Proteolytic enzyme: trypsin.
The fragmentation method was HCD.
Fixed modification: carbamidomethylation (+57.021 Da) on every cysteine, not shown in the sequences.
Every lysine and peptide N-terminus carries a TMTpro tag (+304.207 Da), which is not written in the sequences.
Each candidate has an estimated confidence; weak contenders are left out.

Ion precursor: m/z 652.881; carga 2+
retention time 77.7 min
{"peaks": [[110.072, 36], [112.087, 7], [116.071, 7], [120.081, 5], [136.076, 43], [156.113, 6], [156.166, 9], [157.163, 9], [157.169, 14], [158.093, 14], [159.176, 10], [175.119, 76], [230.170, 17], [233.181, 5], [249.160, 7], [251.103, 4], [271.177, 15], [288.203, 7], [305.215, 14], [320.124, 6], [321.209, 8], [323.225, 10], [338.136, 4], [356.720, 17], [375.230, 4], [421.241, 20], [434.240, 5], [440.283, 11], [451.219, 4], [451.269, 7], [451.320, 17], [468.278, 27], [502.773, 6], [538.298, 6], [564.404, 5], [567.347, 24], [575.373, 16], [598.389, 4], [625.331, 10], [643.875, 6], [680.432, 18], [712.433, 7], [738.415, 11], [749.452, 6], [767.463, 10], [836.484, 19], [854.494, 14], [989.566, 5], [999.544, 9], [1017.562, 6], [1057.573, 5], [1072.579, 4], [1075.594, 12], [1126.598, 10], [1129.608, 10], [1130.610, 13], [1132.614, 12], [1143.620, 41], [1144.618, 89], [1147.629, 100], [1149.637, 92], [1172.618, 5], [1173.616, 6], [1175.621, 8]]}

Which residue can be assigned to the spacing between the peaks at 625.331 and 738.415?
Here the gap is 113.084, a match for leucine or isoleucine (L/I) with its residue mass of 113.084.

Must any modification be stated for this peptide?
Nope.

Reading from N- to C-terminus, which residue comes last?
Arginine, R.

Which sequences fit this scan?
1. YVLSSYLR, near certain, 99%

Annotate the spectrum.
y1+ at 175.119; Imm-Y at 136.076; b1+ at 468.278; b2+ at 567.347; b5-H2O+ at 836.484; b3+ at 680.432; y2-NH3+ at 271.177; b5+ at 854.494; cleaved tag at 305.215; y1-NH3+ at 158.093; y6+ at 738.415; a1+ at 440.283; y5+ at 625.331; b4+ at 767.463; b6-H2O+ at 999.544; y2+ at 288.203; Imm-R-NH3 at 112.087; y3+ at 451.269; b6+ at 1017.562; p-H2O++ at 643.875; y4+ at 538.298; b4-H2O+ at 749.452; int SSY-H2O at 320.124; a6+ at 989.566; y3-NH3+ at 434.240; int SSY at 338.136; int LSSY at 451.219